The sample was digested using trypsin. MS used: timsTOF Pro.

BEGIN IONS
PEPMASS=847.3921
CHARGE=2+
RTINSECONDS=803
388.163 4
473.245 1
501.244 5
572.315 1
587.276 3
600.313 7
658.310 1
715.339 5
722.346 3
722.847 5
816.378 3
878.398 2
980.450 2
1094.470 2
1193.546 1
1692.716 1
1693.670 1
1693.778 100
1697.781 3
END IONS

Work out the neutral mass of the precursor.
Using (m/z − 1.00728) × 2, the mass is 1692.770 Da.

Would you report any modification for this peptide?
No reportable modification.

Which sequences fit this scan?
SYHLVDYTGAPDAER
Assignment confidence: 99%

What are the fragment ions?
388.163 → b3
501.244 → b4
572.315 → a5
587.276 → y5
600.313 → b5
658.310 → y6
715.339 → b6
722.346 → y13++
722.847 → y13++ isotope
816.378 → y8
878.398 → b7
1094.470 → y10
1193.546 → y11
1693.778 → precursor

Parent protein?
Pyruvate flavodoxin/ferredoxin oxidoreductase domain protein (Amuc_0799, B2UQ98), residues 261 to 275.